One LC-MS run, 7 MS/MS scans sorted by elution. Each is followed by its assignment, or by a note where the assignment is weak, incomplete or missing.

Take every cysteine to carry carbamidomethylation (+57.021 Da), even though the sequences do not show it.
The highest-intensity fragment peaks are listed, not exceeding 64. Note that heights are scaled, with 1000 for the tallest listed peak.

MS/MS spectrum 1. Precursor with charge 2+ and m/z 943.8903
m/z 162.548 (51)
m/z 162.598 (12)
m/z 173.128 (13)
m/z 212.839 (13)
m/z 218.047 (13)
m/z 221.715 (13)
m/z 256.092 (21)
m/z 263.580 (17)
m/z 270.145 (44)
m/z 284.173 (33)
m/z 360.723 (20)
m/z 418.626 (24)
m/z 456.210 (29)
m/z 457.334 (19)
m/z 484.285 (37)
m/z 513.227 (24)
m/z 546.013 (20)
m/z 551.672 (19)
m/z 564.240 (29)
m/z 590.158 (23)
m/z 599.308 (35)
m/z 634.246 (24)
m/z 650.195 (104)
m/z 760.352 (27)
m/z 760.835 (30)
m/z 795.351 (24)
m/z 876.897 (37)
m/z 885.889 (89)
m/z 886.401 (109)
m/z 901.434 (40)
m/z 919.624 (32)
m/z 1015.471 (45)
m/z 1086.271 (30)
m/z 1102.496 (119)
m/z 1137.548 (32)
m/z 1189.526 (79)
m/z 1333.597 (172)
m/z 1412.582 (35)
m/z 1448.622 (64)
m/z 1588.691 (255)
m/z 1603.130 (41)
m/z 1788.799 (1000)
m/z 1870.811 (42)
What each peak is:
ion	m/z
y2 +HK	284.173
y4 +SL	484.285
y5 +D	599.308
y8 +SSQ	901.434
y9 +N	1015.471
y10 +S	1102.496
y11 +S	1189.526
y13 +GS	1333.597
y14 +D	1448.622
y16-H3PO4	1588.691
b3-H3PO4	270.145
b5-H3PO4	456.210
b6-H3PO4	513.227
a2	173.128
Proposed peptide: SLS[Phospho]ADGSSSNSSQDSLHK
Certainty: 55%
Also possible: S[Phospho]LSADGSSSNSSQDSLHK (prob. 40%)
Precursor neutral mass: 1885.766 Da

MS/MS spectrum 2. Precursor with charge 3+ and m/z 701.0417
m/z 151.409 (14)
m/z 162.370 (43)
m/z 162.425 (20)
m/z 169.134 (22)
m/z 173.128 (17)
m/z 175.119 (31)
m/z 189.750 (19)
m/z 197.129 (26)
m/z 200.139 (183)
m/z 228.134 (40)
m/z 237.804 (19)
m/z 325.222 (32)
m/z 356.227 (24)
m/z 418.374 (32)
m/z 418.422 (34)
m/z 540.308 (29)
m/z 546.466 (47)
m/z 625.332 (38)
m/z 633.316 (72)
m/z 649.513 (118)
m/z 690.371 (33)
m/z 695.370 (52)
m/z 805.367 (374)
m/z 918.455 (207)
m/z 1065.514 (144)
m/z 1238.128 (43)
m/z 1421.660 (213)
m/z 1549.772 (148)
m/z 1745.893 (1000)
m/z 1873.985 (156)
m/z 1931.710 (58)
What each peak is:
ion	m/z
y1 +R	175.119
y5	633.316
y7 +GD	805.367
y8 +L	918.455
y9 +F	1065.514
y12 +PMQ	1421.660
y13 +K	1549.772
y15 +PV	1745.893
y16 +K	1873.985
y16³⁺	625.332
b2 +NL	228.134
b3 +K	356.227
a2	200.139
precursor-NH3³⁺	695.370
int(PV-CO)	169.134
int(PV)	197.129
int(KPV)	325.222
Proposed peptide: NLKPVKPMQFLGDEETVR
Certainty: 99%
Also possible: nothing close
Precursor neutral mass: 2100.103 Da

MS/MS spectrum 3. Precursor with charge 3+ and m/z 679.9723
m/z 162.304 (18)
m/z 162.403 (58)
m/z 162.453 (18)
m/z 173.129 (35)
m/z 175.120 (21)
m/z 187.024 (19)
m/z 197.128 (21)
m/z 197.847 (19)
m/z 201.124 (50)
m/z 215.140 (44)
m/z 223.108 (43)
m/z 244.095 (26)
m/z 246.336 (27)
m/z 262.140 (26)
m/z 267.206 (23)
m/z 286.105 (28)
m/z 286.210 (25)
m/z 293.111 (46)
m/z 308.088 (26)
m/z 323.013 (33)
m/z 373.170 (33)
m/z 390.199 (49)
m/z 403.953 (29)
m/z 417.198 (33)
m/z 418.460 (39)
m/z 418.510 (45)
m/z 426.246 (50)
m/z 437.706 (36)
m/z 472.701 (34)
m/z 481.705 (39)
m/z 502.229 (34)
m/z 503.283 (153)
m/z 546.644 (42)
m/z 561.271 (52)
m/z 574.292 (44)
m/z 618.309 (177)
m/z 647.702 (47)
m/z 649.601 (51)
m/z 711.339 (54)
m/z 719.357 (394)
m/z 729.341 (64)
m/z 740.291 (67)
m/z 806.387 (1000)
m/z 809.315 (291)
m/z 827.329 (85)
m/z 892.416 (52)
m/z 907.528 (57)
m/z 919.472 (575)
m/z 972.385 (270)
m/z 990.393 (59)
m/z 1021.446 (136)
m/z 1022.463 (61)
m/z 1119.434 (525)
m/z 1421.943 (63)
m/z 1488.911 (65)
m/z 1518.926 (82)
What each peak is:
ion	m/z
y2 +DK	262.140
y3 +Q	390.199
y4 +L	503.283
y5 +D	618.309
y6 +T	719.357
y7 +S	806.387
y8 +L	919.472
b6	740.291
b7 +S	827.329
b8 +Y	990.393
b9 +E	1119.434
y3-NH3	373.170
b4-H3PO4	426.246
b7-H2O	809.315
b8-H3PO4	892.416
b8-H2O	972.385
int(SL-CO)	173.129
int(SL)	201.124
int(QD)	244.095
int(YE)	293.111
int(SLSE)	417.198
Proposed peptide: S[Phospho]RSLSESYELSTDLQDK
Certainty: 40%
Also possible: SRS[Phospho]LSESYELSTDLQDK (prob. 40%); SRSLS[Phospho]ESYELSTDLQDK (prob. 15%)
Precursor neutral mass: 2036.895 Da

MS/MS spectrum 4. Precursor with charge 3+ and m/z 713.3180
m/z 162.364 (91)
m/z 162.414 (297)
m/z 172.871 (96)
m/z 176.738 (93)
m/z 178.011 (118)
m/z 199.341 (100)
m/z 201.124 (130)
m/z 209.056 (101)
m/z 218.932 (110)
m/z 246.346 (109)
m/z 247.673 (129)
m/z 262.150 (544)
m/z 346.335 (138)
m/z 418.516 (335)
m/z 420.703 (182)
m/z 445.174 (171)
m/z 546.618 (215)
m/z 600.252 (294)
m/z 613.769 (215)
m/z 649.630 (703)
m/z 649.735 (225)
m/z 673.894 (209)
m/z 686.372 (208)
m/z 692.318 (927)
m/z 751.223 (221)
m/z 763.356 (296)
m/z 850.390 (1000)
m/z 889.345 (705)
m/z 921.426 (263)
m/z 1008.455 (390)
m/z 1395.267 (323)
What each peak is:
ion	m/z
y2 +SR	262.150
y6	692.318
y7 +A	763.356
y8 +S	850.390
y9 +A	921.426
y10 +S	1008.455
b7	889.345
b7²⁺	445.174
b10-H2O²⁺	600.252
int(SI)	201.124
Proposed peptide: IHVS[Phospho]DQELQSASASIDDSR
Certainty: 90%
Also possible: nothing close
Precursor neutral mass: 2136.932 Da

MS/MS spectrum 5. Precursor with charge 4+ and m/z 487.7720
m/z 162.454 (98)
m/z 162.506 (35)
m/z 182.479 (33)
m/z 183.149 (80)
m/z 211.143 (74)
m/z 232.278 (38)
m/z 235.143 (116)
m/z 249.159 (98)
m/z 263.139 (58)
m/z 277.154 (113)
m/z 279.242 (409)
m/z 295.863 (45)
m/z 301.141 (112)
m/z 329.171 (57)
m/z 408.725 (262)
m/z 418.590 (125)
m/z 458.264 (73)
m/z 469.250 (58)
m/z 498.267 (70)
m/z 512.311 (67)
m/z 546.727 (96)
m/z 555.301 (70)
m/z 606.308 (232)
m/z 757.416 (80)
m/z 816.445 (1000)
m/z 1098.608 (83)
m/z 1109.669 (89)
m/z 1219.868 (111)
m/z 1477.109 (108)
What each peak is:
ion	m/z
y5	606.308
y7 +PL	816.445
y7²⁺	408.725
y8²⁺ +V	458.264
b7	757.416
int(PL-CO)	183.149
int(PL)	211.143
int(YV-CO)	235.143
int(IY-CO)	249.159
int(YV)	263.139
int(IY)	277.154
Proposed peptide: MKPLMGVIYVPLTDKDK
Certainty: 90%
Also possible: nothing close
Precursor neutral mass: 1947.059 Da

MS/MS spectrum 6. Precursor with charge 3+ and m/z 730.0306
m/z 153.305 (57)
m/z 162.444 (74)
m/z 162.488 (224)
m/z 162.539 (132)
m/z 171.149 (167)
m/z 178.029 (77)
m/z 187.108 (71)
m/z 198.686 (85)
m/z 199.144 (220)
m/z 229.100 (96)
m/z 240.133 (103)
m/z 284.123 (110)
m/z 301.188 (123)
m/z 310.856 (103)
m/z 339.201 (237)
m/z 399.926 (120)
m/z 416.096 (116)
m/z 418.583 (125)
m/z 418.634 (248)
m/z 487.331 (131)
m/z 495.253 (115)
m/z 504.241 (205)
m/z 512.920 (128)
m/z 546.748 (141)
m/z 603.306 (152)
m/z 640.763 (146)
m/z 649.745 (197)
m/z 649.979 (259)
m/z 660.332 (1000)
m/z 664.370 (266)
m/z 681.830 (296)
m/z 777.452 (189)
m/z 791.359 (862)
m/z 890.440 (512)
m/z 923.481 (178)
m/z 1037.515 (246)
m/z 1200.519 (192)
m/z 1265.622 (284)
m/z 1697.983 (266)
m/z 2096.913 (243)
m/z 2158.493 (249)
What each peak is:
ion	m/z
y4	504.241
y5 +V	603.306
y6 +G	660.332
y7 +M	791.359
y8 +V	890.440
y9 +F	1037.515
b2 +VV	199.144
b10	923.481
a2	171.149
int(VS)	187.108
int(PM)	229.100
int(PDA)	284.123
Proposed peptide: VVVSAPSPDAPMFVMGVNQDK
Certainty: 90%
Also possible: nothing close
Precursor neutral mass: 2187.070 Da

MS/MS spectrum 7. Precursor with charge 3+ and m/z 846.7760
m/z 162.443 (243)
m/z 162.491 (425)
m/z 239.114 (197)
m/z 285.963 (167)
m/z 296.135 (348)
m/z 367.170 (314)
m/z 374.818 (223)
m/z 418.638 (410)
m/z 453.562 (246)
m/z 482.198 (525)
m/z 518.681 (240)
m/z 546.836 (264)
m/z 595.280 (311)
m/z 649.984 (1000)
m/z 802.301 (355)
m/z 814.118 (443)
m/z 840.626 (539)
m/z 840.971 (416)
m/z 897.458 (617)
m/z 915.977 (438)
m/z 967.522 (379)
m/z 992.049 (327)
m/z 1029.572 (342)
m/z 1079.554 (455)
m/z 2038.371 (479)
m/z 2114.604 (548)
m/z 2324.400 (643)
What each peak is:
ion	m/z
y8	897.458
y16²⁺	915.977
b3 +TGH	296.135
b4 +A	367.170
b5 +D	482.198
b6 +L	595.280
y10-H3PO4	1079.554
precursor-H3PO4³⁺	814.118
Proposed peptide: TGHADLLTPLLTKLS[Phospho]PCPASPLR
Certainty: 90%
Also possible: nothing close
Precursor neutral mass: 2537.306 Da

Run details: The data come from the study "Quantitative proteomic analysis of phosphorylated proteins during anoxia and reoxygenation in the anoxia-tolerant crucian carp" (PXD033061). Source species: Carassius carassius. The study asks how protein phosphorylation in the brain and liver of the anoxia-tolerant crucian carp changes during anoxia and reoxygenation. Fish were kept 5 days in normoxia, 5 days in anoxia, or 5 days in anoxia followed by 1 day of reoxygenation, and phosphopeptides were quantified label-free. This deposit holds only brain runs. The sample: material: brain; extract: phosphopeptides (TiO2 enrichment). The proteins were cleaved with trypsin. Spectra from Q Exactive.